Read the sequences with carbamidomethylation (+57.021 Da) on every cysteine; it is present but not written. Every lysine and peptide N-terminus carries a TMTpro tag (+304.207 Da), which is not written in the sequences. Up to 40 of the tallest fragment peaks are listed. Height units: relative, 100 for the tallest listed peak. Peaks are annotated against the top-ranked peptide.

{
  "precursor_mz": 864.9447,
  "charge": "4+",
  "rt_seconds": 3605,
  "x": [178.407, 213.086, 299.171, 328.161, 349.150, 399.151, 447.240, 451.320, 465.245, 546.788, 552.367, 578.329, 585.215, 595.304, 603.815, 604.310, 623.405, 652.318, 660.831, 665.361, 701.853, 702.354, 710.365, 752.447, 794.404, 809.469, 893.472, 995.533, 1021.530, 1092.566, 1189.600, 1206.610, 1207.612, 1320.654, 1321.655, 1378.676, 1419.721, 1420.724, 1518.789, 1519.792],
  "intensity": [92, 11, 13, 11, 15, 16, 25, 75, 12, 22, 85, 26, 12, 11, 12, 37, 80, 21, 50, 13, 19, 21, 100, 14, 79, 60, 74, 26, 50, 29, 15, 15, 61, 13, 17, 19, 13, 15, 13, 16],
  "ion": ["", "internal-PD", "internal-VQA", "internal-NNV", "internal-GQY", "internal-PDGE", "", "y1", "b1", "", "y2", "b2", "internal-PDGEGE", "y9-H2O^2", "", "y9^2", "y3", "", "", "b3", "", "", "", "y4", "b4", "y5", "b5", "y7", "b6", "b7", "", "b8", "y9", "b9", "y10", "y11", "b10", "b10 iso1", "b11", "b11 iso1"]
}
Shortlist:
1. CISEVQANNVVLGQYVGNPDGEGEATK [0.99]
Mods: only the fixed ones
Elemental formula: C135[13C]14H240N36[15N]4O51S
Backbone bonds with an ion: 20 of 26
Protein: Glucose-6-phosphate 1-dehydrogenase (G6PD, P11413)
Taxon: Homo sapiens
Observed mass: 3455.750 Da
Order not shown by the fragments: L12-V16, P19-D20, G21-E22

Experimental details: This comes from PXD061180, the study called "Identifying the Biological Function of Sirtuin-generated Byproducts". The sample material stems from Homo sapiens. Recorded for this sample: strain: HCT116; material: cell lysate; extract: soluble fraction after 48-58 °C heat gradient; multiplexed treatments: water control, O-acetyl-ADP-ribose, ADP-ribose, nicotinamide, NAD, AMP (1 mM each). The proteins underwent trypsin digestion. Data were collected with HCD fragmentation on Orbitrap Fusion Lumos.